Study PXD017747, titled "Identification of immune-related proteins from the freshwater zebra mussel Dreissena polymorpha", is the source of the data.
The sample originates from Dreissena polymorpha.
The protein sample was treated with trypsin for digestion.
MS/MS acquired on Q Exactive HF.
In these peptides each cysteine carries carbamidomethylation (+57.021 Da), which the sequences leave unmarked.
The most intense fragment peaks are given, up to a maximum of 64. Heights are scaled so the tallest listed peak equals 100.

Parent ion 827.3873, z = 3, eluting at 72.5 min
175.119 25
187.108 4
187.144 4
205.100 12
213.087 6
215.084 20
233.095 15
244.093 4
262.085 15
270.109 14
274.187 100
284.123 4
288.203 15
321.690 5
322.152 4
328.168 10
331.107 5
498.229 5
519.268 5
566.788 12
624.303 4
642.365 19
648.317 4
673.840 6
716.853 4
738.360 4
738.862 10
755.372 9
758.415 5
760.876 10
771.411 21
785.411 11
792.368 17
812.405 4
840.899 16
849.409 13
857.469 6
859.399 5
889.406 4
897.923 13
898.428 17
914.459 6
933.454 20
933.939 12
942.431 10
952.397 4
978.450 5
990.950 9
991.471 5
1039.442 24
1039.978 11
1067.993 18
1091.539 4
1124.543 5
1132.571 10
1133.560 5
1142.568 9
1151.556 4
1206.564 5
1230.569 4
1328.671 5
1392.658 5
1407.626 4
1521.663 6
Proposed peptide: MTLGPDANGNYVDVFDEPRDVR
Match probability: 99%
Mods: none
Calculated monoisotopic mass: 2479.1438 Da
Explained intensity: 61%
Cleavages seen: 15 of 21
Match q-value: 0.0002
Explained peaks: 175.12 is y1; 205.10 is a2; 213.09 is PD internal; 215.08 is b2-H2O; 233.10 is b2; 270.11 is GPD internal; 274.19 is y2; 284.12 is PDA internal; 321.69 is y5++; 328.17 is b3-H2O; 498.23 is DEPR internal; 566.79 is y9++; 624.30 is y10++; 642.37 is y5; 673.84 is y11++; 755.37 is y12++; 771.41 is y6; 812.41 is y13++; 840.90 is y14++; 889.41 is y15-NH3++; 897.92 is y15++; 898.43 is y15++ 13C; 933.45 is y16++; 990.95 is y17++; 1067.99 is y19++; 1124.54 is y20++; 1132.57 is y9; 1230.57 is y10-NH3; 1328.67 is y11-H2O